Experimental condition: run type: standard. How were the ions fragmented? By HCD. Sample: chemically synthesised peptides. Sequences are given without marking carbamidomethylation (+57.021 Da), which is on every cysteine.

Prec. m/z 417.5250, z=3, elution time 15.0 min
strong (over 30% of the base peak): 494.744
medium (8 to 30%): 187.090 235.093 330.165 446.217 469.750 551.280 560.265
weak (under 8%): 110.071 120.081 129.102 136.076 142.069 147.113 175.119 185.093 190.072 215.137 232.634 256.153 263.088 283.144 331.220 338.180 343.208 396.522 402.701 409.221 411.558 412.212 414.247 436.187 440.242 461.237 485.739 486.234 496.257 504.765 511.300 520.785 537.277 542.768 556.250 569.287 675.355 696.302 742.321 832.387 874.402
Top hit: MMPSESGAERR
Probability: 99%
Modified residues: none | Calculated monoisotopic mass: 1249.5543 Da | Error: -0.9 ppm | Explained intensity: 67% | Backbone bonds with an ion: 7 of 10 | Residues whose order the peaks leave open: S6-E9
Ion assignments: 175.119 is y1 | 331.220 is y2 | 675.355 is y6 | 338.180 is y6(2+) | 402.701 is y7(2+) | 446.217 is y8(2+) | 494.744 is y9(2+) | 330.165 is y9(3+) | 560.265 is y10(2+) | 263.088 is b2 | 874.402 is y8-NH3 | 485.739 is y9-H2O(2+) | 486.234 is y9-NH3(2+) | 235.093 is a2 | 185.093 is internal PS